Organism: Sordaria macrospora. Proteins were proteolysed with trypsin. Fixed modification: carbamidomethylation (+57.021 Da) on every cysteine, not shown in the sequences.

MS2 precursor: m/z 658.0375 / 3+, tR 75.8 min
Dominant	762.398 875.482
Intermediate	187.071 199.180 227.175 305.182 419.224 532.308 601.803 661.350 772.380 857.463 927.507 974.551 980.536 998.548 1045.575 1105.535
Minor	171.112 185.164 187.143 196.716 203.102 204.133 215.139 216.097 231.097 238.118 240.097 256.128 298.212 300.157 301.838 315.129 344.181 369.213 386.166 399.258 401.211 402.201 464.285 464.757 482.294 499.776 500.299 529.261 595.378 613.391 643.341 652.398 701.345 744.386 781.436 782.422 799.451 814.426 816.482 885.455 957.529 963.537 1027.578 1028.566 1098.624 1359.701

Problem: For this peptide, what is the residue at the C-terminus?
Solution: Lysine (K).

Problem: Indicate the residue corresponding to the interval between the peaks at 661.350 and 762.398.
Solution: Gap: 101.048 | Match: threonine (T) | Residue mass: 101.048

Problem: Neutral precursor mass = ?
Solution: The value is 1971.091 Da, the product of (m/z − 1.00728) and 3.

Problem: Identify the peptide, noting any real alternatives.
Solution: {"ILATTLGEQAVLTELNTGK": "99%"}

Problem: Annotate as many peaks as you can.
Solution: 171.112 [int(LG)], 187.071 [int(GE)], 187.143 [int(TL-CO)], 199.180 [a2], 203.102 [int(TT)], 204.133 [y2], 215.139 [int(TL)], 216.097 [int(NT)], 227.175 [b2], 231.097 [int(TE)], 298.212 [b3], 300.157 [int(LGE)], 305.182 [y3], 315.129 [int(GEQ)], 344.181 [int(LTE)], 386.166 [int(GEQA)], 399.258 [b4], 401.211 [y4-H2O], 402.201 [y4-NH3], 419.224 [y4], 482.294 [b5-H2O], 532.308 [y5], 595.378 [b6-H2O], 613.391 [b6], 643.341 [y6-H2O], 652.398 [b7-H2O], 661.350 [y6], 744.386 [y7-H2O], 762.398 [y7], 781.436 [b8-H2O], 799.451 [b8], 857.463 [y8-H2O], 875.482 [y8], 927.507 [b9], 957.529 [y9-NH3], 974.551 [y9], 980.536 [b10-H2O], 998.548 [b10], 1027.578 [y10-H2O], 1028.566 [y10-NH3], 1359.701 [y13]